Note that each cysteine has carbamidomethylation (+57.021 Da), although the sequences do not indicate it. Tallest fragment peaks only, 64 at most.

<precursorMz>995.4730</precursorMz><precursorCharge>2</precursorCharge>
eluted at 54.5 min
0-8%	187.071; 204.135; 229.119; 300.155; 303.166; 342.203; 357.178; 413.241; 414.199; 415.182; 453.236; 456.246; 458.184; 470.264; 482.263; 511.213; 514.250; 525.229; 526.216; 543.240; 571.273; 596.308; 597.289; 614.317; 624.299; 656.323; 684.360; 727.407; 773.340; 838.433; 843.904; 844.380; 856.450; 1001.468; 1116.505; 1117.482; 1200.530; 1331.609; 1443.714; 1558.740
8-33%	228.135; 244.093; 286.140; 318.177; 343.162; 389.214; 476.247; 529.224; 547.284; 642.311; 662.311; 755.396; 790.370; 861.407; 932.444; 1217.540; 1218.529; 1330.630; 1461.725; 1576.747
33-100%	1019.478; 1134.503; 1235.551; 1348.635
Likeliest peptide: ADVQDLLTDSAAQDASANGK
Match probability: 99%
Could also be: nothing close
Modifications: none
Elemental formula: C80H132N24O35
Calculated mass: 1988.9287 Da
Mass error: +1.4 ppm
Explained intensity: 89%
Cleavages seen: 17 of 19
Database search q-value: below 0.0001
Protein match: HECT-type E3 ubiquitin transferase (SMACR_06263, A0A8S8ZDN5)
Location: 1151-1170
Taxon: Sordaria macrospora
Stretches of unproven order: A1-D2, G19-K20
Ions assigned:
ion	m/z
b2	187.07
y2	204.14
VQ internal	228.14
DL internal	229.12
QD internal	244.09
b3	286.14
y3	318.18
DLL internal	342.20
DVQ internal	343.16
QDL internal	357.18
y4	389.21
b4	414.20
VQDL internal	456.25
QDLL internal	470.26
y5	476.25
b5-H2O	511.21
b5	529.22
y6	547.28
a6	614.32
b6-H2O	624.30
b6	642.31
y7	662.31
b7	755.40
y8-NH3	773.34
y8	790.37
b8-H2O	838.43
y17-H2O 2+	843.90
y9-NH3	844.38
b8	856.45
y9	861.41
y10	932.44
y11-H2O	1001.47
y11	1019.48
y12-NH3	1117.48
y12	1134.50
y13-H2O	1217.54
y13-NH3	1218.53
y13	1235.55
y14-H2O	1330.63
y14-NH3	1331.61
y14	1348.64
y15-H2O	1443.71
y15	1461.73
y16-H2O	1558.74
y16	1576.75

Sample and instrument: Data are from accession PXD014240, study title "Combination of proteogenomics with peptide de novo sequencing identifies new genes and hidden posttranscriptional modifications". Material from Sordaria macrospora was analysed. Conditions of this sample: strain: R19027 (wild type); genotype: wild type; genome: PRJNA391581; material: mycelium; time: 7 days; medium: BMM liquid medium; method: trypsin digestion, pH 8. Cleaved with trypsin.